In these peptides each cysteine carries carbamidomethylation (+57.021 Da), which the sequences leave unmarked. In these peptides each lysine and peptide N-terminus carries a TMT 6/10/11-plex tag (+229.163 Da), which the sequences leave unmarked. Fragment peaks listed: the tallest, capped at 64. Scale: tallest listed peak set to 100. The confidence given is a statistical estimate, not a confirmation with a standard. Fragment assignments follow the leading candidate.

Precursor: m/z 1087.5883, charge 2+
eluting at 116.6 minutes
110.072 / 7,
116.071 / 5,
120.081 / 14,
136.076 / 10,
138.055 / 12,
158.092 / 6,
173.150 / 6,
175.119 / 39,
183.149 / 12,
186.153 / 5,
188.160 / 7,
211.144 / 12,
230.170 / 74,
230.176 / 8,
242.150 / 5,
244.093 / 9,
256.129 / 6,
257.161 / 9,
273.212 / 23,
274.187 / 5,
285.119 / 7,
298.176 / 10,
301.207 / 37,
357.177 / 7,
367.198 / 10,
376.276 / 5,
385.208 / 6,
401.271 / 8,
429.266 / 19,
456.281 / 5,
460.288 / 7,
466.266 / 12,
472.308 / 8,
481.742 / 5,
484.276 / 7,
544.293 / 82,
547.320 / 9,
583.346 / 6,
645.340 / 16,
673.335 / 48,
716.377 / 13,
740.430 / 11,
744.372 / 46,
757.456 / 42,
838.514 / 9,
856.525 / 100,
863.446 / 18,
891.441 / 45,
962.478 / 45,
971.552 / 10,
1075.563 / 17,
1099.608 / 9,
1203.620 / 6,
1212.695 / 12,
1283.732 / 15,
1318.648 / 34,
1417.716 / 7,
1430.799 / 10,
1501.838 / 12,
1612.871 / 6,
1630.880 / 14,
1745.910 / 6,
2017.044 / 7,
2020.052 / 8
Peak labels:
175.119 y1+
274.187 y2+
460.288 y4+
547.320 y5+
757.456 y7+
856.525 y8+
971.552 y9+
1099.608 y10+
1212.695 y11+
1283.732 y12+
1430.799 y13+
1501.838 y14+
1630.880 y15+
1745.910 y16+
301.207 b1+
429.266 b2+
544.293 b3+
673.335 b4+
744.372 b5+
891.441 b6+
962.478 b7+
1075.563 b8+
1203.620 b9+
1318.648 b10+
1417.716 b11+
158.092 y1-NH3+
257.161 y2-NH3+
740.430 y7-NH3+
838.514 y8-H2O+
1612.871 y15-H2O+
273.212 a1+
401.271 a2+
645.340 a4+
716.377 a5+
863.446 a6+
183.149 internal-PL-CO
211.144 internal-PL
242.150 internal-LQ
244.093 internal-QD
298.176 internal-PLS
357.177 internal-LQD
385.208 internal-PLSS
484.276 internal-PLSSV
583.346 internal-PLSSVV
120.081 F immonium
230.170 whole tag
Matches:
1. AQDEAFALQDVPLSSVVR, almost certain
Formula: C93[13C]4H157N24[15N]O31 | Calculated monoisotopic mass: 2173.1582 Da | Precursor mass error: +1.8 ppm | Share of listed intensity explained: 88% | Backbone bonds with an ion: 15 of 17 | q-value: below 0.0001 | Species: Homo sapiens | Precursor neutral mass: 2173.162 Da | Order not fixed by the main ion series: P12-L13, S15-V16

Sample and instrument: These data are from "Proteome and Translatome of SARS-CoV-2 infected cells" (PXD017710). The biological source of the sample is Homo sapiens. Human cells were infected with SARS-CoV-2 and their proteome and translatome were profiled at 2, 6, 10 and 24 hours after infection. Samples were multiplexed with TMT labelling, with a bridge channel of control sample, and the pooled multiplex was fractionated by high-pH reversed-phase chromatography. The sample: run type: fraction series; material: cells; fraction: 3. The digesting enzyme was trypsin. For these measurements the instrument was Q Exactive HF and fragmentation was done by HCD.